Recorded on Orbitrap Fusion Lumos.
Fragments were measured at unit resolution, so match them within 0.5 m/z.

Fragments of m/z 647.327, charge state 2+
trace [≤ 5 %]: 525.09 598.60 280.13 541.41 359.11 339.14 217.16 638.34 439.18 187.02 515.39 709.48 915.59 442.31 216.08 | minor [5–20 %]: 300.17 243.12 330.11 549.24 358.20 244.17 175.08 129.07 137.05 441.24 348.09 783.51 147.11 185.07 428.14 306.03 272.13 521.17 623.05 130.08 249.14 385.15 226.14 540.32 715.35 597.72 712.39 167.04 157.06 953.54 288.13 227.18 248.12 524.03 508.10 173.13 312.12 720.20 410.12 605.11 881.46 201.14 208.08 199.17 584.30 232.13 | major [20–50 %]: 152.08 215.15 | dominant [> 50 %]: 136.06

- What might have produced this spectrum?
  LEGLATAVT[+79.9663]PNK (prob. 95%)

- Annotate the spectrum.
  147.11 y1, 358.20 y3, 881.46 y8, 243.12 b2, 300.17 b3, 129.07 y1-H2O, 521.17 y4-H2O, 540.32 y5-H3PO4, 712.39 y7-H3PO4, 783.51 y8-H3PO4, 953.54 y10-H3PO4, 215.15 a2, 272.13 a3, 385.15 a4, 441.24 y4-H3PO4 or y8++

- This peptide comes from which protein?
  Oxysterol-binding protein-related protein 11 (Osbpl11, Q8CI95), residues 19 to 30.

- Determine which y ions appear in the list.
  y1, y3 and y8.